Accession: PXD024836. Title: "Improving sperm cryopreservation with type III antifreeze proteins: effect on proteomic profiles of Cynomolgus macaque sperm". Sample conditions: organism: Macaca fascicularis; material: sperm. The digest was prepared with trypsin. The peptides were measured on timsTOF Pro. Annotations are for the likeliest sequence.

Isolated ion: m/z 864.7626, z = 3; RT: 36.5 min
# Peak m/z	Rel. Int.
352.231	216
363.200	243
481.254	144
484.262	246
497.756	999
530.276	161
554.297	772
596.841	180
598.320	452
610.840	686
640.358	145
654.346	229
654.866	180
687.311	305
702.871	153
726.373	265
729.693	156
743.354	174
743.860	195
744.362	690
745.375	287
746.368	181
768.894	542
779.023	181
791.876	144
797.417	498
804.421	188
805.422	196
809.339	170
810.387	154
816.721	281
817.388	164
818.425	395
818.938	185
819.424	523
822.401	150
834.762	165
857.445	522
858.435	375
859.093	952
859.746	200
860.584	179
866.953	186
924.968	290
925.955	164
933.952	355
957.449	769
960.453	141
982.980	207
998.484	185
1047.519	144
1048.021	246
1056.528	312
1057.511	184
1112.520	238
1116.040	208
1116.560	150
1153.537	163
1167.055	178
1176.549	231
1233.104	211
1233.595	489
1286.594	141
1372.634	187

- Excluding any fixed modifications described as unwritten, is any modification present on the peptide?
  Yes, it has carbamidomethylation on C4 and carbamidomethylation on C15.

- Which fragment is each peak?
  [(352.231, "b3-H2O+"), (481.254, "y4-H2O+"), (497.756, "b8++"), (530.276, "b4+"), (554.297, "b9++"), (598.320, "y5+"), (610.840, "b10++"), (654.346, "b11++"), (702.871, "b12-NH3++"), (726.373, "y6+"), (743.354, "y13++"), (743.860, "y13++ isotope"), (744.362, "b6+"), (768.894, "b13++"), (797.417, "y7+"), (818.425, "b14++"), (857.445, "b7+"), (859.093, "precursor-NH3+++"), (924.968, "y16++"), (933.952, "b16++"), (957.449, "y8+"), (1047.519, "b18++"), (1048.021, "b18++ isotope"), (1056.528, "y9+"), (1116.040, "b19++"), (1153.537, "y10-H2O+"), (1167.055, "y20-H2O++"), (1372.634, "y12+")]

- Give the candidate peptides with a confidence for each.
  KLQC(cam)VDLHIISNDVC(cam)AQVHSQK - 0.99

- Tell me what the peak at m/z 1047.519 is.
  m/z 1047.519, ion b18++, the first 18 residues (KLQCVDLHIISNDVCAQV), charge 2+.

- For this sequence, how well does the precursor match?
  The computed m/z is 864.7722; the error is therefore -11.1 ppm.

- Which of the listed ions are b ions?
  b4, b6, b7, b8, b9, b10, b11, b13, b14, b16, b18 and b19.